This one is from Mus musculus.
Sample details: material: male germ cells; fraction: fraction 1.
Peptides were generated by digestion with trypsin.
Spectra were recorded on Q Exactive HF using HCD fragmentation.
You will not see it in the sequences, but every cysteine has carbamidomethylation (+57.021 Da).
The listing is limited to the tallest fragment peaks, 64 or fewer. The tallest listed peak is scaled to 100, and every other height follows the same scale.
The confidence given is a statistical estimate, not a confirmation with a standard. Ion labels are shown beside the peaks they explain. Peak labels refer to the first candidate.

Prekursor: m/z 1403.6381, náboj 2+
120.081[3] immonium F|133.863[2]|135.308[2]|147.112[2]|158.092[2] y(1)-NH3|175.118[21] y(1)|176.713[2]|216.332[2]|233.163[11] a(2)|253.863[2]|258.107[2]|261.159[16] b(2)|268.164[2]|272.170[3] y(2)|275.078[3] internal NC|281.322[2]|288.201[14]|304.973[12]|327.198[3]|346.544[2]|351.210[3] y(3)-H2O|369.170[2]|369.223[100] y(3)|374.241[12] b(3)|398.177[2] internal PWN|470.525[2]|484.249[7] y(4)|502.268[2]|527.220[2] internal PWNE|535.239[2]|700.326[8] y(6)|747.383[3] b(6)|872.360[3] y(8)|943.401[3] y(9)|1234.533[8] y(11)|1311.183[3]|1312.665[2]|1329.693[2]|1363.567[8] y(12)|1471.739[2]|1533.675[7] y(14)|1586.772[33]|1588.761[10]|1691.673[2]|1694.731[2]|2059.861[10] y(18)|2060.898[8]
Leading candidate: FILVNCPWNEGIEYQAGDTDDPPR [very high]
Formula: C124H180N32O41S
Precursor error: -3.1 ppm
Matched intensity: 66%
Bond coverage: 13 of 23
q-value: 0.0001
Observed mass: 2805.262 Da
Stretches of unproven order: F1-I2, V4-C6, P7-E10, G11-I12, Y14-Q15, G17-D18, T19-D20